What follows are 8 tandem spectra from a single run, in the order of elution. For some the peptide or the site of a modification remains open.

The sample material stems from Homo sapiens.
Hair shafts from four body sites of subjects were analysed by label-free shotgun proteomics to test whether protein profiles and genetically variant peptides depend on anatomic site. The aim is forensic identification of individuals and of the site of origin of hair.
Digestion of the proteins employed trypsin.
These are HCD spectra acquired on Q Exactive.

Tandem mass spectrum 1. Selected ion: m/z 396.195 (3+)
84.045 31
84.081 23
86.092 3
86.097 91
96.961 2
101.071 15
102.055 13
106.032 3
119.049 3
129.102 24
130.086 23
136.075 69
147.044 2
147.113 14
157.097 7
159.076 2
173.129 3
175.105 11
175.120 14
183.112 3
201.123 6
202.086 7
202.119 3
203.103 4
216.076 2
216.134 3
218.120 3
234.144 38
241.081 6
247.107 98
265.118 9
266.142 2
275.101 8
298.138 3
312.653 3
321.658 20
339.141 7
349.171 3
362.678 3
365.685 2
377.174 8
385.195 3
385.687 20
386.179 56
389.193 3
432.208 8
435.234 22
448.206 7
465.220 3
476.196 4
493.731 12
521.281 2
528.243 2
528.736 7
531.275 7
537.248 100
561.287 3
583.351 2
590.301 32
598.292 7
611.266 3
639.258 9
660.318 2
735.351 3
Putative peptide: ISGH[Carbamidomethyl]HYPYR
Certainty: more likely than not, 65%
Close rivals: ISGHH[Carbamidomethyl]YPYR - less likely, 10%
Localization is not certain.
Labelled peaks, assuming the first: 86.097 immonium L/I, 136.075 immonium Y, 173.129 a2, 175.120 y1, 183.112 b2-H2O, 201.123 b2, 218.120 y3++, 339.141 int(SGH[Carbamidomethyl]), 435.234 y3, 465.220 y6++, 476.196 int(SGH[Carbamidomethyl]H), 493.731 y7++, 528.243 y8-H2O++, 528.736 y8-NH3++, 537.248 y8++, 598.292 y4, 735.351 y5

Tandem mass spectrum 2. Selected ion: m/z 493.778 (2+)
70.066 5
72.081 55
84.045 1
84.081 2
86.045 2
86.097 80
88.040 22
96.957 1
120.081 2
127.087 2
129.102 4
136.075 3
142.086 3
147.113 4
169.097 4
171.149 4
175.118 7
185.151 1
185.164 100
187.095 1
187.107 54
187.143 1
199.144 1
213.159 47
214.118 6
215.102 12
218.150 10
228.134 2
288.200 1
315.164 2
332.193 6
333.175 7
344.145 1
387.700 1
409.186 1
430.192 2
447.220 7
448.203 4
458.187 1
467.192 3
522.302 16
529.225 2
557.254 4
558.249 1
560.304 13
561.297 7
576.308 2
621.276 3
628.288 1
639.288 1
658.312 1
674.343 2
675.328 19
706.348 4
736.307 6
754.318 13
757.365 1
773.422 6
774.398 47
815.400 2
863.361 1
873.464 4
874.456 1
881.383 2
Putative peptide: LVVN[Deamidated]IDNAK
Certainty: highly likely, 95%
Mods: deamidation on N4
Calculated mass: 985.5444 Da
Organism: Homo sapiens
Labelled peaks: 72.081 immonium V, 84.081 immonium K-NH3, 86.097 immonium L/I, 88.040 immonium D, 129.102 y1-H2O, 147.113 y1, 171.149 int(VV-CO), 185.164 a2, 187.107 int(VN[Deamidated]-CO), 199.144 int(VV), 213.159 b2, 215.102 int(VN[Deamidated]), 218.150 y2, 315.164 y3-NH3, 332.193 y3, 344.145 int(N[Deamidated]ID), 387.700 y7++, 430.192 y4-NH3, 447.220 y4, 458.187 int(N[Deamidated]IDN), 560.304 y5, 675.328 y6, 757.365 y7-NH3, 774.398 y7, 873.464 y8

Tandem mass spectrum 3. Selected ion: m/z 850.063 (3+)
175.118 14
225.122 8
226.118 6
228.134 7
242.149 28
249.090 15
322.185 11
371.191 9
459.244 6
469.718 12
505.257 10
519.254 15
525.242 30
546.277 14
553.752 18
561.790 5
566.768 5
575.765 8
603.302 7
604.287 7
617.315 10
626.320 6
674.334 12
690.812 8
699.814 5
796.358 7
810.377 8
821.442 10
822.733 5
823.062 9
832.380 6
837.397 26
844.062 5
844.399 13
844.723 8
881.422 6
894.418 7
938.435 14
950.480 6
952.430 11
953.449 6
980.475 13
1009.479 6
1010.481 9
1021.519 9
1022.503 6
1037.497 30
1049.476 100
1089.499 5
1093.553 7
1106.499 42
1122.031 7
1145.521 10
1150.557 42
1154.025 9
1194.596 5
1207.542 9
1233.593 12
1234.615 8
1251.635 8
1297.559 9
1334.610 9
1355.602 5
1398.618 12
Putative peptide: IQEASH[Carbamidomethyl]SQVLTM[Oxidation]TPDYQSHFR
Certainty: more likely than not, 70%
Labelled peaks: 175.118 y1, 225.122 b2-NH3, 228.134 int(QV), 242.149 b2, 249.090 int(TM[Oxidation]), 322.185 y2, 371.191 b3, 459.244 y3, 469.718 b8++, 519.254 b9++, 525.242 y8++, 546.277 y4, 566.768 y9-H2O++, 575.765 y9++, 617.315 b11-H2O++, 626.320 b11++, 674.334 y5, 690.812 y11-H2O++, 699.814 y11++, 810.377 b7, 837.397 y6, 844.062 p-H2O+++, 844.399 p-NH3+++, 938.435 b8, 952.430 y7, 1010.481 y16++, 1037.497 b9, 1049.476 y8, 1089.499 y18++, 1122.031 y19-CH4SO++, 1145.521 y19-NH3++, 1154.025 y19++, 1234.615 b11-NH3, 1251.635 b11, 1297.559 y10, 1334.610 y11-CH4SO, 1398.618 y11

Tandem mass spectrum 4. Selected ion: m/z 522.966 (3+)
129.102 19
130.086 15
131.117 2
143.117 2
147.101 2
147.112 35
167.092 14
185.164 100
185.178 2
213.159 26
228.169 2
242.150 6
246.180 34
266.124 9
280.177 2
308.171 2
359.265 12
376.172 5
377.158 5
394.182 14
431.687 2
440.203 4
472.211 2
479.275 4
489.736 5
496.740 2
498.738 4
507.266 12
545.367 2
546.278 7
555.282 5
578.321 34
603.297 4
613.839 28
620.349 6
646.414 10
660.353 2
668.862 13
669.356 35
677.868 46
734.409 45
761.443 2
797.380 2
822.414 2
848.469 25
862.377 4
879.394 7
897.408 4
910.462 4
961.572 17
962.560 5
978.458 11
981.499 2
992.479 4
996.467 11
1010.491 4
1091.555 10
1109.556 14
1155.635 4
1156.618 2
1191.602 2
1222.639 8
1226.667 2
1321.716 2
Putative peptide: VLQAH[Carbamidomethyl]ISDTSVIVK
Certainty: more likely than not, 75%
Labelled peaks: 129.102 y1-H2O, 130.086 y1-NH3, 147.112 y1, 185.164 a2, 213.159 b2, 228.169 y2-H2O, 242.150 int(LQ), 246.180 y2, 266.124 int(AH[Carbamidomethyl]), 280.177 int(H[Carbamidomethyl]I-CO), 308.171 int(H[Carbamidomethyl]I), 359.265 y3, 394.182 int(QAH[Carbamidomethyl]), 507.266 int(LQAH[Carbamidomethyl]), 545.367 y5, 546.278 b10-H2O++, 555.282 b10++, 578.321 y10++, 613.839 y11++, 646.414 y6, 668.862 y12-H2O++, 669.356 y12-NH3++, 677.868 y12++, 734.409 y13++, 761.443 y7, 848.469 y8, 1091.555 b10-H2O, 1109.556 b10, 1155.635 y10, 1191.602 b11-NH3, 1226.667 y11, 1321.716 b12

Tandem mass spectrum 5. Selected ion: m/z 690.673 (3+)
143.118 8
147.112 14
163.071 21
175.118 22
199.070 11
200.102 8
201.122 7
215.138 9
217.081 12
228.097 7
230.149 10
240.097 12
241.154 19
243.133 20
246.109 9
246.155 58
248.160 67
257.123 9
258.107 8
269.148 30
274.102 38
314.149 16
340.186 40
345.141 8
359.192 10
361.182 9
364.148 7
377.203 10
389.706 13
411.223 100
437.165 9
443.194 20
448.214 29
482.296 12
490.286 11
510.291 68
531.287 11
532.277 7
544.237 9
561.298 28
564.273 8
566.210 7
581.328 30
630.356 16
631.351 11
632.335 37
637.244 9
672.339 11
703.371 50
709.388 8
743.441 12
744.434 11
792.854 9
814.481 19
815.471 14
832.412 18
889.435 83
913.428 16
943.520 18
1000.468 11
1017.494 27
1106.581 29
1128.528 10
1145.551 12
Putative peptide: [Delta:H(2)C(2)]-LEAAVAQSEQQGEAALSDAR
Certainty: highly likely, 90%
Mods: an acetaldehyde adduct on the N-terminus
Calculated mass: 2069.0025 Da
Labelled peaks: 175.118 y1, 199.070 int(SE-H2O), 200.102 int(AQ), 201.122 int(LS), 217.081 int(SE), 240.097 int(EQ-H2O), 241.154 a2, 246.155 y2, 257.123 int(QQ), 258.107 int(EQ), 269.148 b2, 274.102 int(SDA), 340.186 b3, 345.141 int(QSE), 361.182 y3, 411.223 b4, 448.214 y4, 482.296 a5, 510.291 b5, 561.298 y5, 564.273 y11-H2O++, 581.328 b6, 632.335 y6, 703.371 y7, 709.388 b7, 832.412 y8, 889.435 y9, 1000.468 y10-NH3, 1017.494 y10, 1128.528 y11-NH3, 1145.551 y11

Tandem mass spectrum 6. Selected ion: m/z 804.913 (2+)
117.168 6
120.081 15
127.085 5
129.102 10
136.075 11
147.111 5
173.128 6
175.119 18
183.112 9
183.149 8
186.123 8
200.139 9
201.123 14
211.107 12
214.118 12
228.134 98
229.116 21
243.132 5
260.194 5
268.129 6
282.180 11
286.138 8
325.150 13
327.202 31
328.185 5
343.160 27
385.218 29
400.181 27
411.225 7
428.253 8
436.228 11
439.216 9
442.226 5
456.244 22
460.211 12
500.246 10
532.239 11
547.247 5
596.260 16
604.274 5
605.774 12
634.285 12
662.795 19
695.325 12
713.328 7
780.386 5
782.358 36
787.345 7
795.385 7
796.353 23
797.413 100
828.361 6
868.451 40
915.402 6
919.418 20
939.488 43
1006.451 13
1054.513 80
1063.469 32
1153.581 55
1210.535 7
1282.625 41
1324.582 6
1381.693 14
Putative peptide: LNVEVDAAPTVDLN[Ammonia-loss]R
Certainty: more likely than not, 75%
Labelled peaks: 173.128 int(TV-CO), 175.119 y1, 183.112 int(TV-H2O), 186.123 int(NV-CO), 200.139 a2, 201.123 int(TV), 211.107 b2-NH3, 214.118 int(NV), 228.134 b2, 229.116 int(VE), 286.138 int(VDA), 325.150 int(NVE-H2O), 327.202 b3, 328.185 int(VEV), 343.160 int(NVE), 385.218 y3, 428.253 a4, 439.216 b4-NH3, 442.226 int(NVEV), 456.244 b4, 500.246 y4, 780.386 y7-NH3, 795.385 b8-NH3, 797.413 y7, 868.451 y8, 939.488 y9, 1054.513 y10, 1153.581 y11, 1282.625 y12, 1381.693 y13

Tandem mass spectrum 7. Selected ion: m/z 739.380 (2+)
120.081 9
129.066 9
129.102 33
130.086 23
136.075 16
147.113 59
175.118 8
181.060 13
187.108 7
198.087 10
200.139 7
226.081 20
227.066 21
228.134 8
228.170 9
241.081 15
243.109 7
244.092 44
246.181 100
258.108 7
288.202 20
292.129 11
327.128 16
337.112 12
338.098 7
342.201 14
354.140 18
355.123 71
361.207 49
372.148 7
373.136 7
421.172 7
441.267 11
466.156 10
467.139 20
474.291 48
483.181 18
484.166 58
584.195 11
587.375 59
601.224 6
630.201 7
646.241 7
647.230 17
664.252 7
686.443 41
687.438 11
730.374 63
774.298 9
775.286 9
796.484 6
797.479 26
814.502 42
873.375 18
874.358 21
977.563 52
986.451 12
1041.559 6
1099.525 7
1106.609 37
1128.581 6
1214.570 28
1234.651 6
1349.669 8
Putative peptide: QN[Deamidated]QEYQVLLDVK
Certainty: almost certain, 99%
Mods: deamidation on N2
Calculated mass: 1476.7460 Da
Labelled peaks: 129.102 y1-H2O, 130.086 y1-NH3, 136.075 immonium Y, 147.113 y1, 200.139 int(QV-CO), 226.081 b2-H2O, 227.066 b2-NH3, 228.134 int(QV), 228.170 y2-H2O, 244.092 b2, 246.181 y2, 258.108 int(QE), 292.129 int(YQ), 342.201 int(LLD), 354.140 b3-H2O, 355.123 b3-NH3, 361.207 y3, 372.148 b3, 373.136 int(N[Deamidated]QE), 421.172 int(QEY), 441.267 int(VLLD), 474.291 y4, 483.181 b4-H2O, 484.166 b4-NH3, 587.375 y5, 646.241 b5-H2O, 647.230 b5-NH3, 664.252 b5, 686.443 y6, 730.374 p-H2O++, 774.298 b6-H2O, 775.286 b6-NH3, 796.484 y7-H2O, 797.479 y7-NH3, 814.502 y7, 873.375 b7-H2O, 874.358 b7-NH3, 977.563 y8, 986.451 b8-H2O, 1106.609 y9, 1214.570 b10-H2O

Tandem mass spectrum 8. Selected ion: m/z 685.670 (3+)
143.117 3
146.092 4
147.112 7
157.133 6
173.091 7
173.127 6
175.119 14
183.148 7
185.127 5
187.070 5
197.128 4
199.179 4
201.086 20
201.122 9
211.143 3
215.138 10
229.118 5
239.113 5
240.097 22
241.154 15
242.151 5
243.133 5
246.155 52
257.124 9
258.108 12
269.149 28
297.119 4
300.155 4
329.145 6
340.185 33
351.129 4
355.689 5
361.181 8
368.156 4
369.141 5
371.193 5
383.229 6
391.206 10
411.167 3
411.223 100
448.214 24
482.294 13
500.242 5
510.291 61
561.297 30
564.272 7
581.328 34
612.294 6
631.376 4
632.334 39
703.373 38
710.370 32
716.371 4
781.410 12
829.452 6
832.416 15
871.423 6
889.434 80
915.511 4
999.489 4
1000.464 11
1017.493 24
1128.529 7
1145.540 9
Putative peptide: [Delta:H(2)C(2)]-LEAAVAEAEQQGEAALSDAR
Certainty: highly likely, 90%
Mods: an acetaldehyde adduct on the N-terminus
Calculated mass: 2053.9916 Da
Organism: Homo sapiens
Labelled peaks: 157.133 int(AL-CO), 173.091 int(EA-CO), 173.127 int(LS-CO), 175.119 y1, 185.127 int(AL), 187.070 int(GE), 201.086 int(EA), 201.122 int(LS), 240.097 int(EQ-H2O), 241.154 a2, 242.151 int(AAV), 246.155 y2, 257.124 int(QQ), 258.108 int(EQ), 269.149 b2, 300.155 int(VAE), 329.145 int(AEQ), 340.185 b3, 361.181 y3, 371.193 int(EAAV), 383.229 a4, 411.223 b4, 448.214 y4, 482.294 a5, 500.242 y10-H2O++, 510.291 b5, 561.297 y5, 564.272 y11-H2O++, 581.328 b6, 632.334 y6, 703.373 y7, 710.370 b7, 781.410 b8, 832.416 y8, 871.423 y9-H2O, 889.434 y9, 999.489 y10-H2O, 1000.464 y10-NH3, 1017.493 y10, 1128.529 y11-NH3